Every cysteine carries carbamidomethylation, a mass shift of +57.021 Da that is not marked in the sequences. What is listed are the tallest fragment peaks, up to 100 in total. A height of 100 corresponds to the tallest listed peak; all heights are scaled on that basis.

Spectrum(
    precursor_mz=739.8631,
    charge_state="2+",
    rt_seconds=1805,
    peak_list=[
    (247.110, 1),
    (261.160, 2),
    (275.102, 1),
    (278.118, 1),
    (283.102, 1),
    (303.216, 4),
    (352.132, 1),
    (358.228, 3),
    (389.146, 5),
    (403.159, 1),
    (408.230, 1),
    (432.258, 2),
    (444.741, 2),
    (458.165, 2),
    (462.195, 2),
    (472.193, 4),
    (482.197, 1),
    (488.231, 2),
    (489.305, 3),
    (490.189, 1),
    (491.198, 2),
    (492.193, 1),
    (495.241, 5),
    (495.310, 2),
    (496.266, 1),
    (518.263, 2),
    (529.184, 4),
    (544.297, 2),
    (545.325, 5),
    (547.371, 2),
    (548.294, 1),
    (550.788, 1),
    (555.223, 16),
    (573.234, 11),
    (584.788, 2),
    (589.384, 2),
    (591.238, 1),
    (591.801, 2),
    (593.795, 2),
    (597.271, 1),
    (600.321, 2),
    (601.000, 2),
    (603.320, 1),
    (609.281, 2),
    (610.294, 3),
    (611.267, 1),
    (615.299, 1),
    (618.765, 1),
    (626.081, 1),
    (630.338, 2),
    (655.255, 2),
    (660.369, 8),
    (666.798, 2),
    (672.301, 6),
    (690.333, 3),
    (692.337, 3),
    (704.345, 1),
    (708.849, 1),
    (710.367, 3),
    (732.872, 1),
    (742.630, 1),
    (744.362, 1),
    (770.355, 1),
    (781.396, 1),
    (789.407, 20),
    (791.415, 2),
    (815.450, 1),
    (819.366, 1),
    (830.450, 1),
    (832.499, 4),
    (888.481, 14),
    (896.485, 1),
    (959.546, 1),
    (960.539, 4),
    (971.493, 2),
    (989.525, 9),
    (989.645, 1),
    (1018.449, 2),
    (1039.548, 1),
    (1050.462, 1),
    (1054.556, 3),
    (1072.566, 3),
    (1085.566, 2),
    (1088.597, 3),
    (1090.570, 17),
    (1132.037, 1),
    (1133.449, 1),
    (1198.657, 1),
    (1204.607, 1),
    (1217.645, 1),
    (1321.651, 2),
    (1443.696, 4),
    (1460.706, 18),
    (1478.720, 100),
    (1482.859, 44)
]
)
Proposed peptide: [Gln->pyro-Glu]-QYNTTVEDLEKR
Confidence in the match: firm
Modified residues: cyclisation to pyroglutamate on the N-terminus; Formula: C63H99N17O24; Mass error: +4.6 ppm; Intensity explained: 26%; Order not fixed by the main ion series: Q1-Y2, D8-L9, K11-R12
Fragment annotation: 247.110 -> a2, 275.102 -> b2, 303.216 -> y2, 389.146 -> b3, 432.258 -> y3, 444.741 -> y7 2+, 462.195 -> a4, 490.189 -> b4, 573.234 -> b5-H2O, 591.238 -> b5, 593.795 -> y10-H2O 2+, 660.369 -> y5, 672.301 -> b6-H2O, 789.407 -> y6, 819.366 -> b7, 888.481 -> y7, 989.525 -> y8, 1072.566 -> y9-H2O, 1090.570 -> y9, 1204.607 -> y10

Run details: Derived from Flavobacterium johnsoniae. Membranes pelleted by ultracentrifugation, inner membrane solubilized with N-lauroylsarcosine; FASP trypsin digestion; nanoElute2 60 min gradient, C18 25 cm column; timsTOF Pro PASEF; PEAKS label-free quantification. Protease for the digest: trypsin. Data were collected on timsTOF Pro.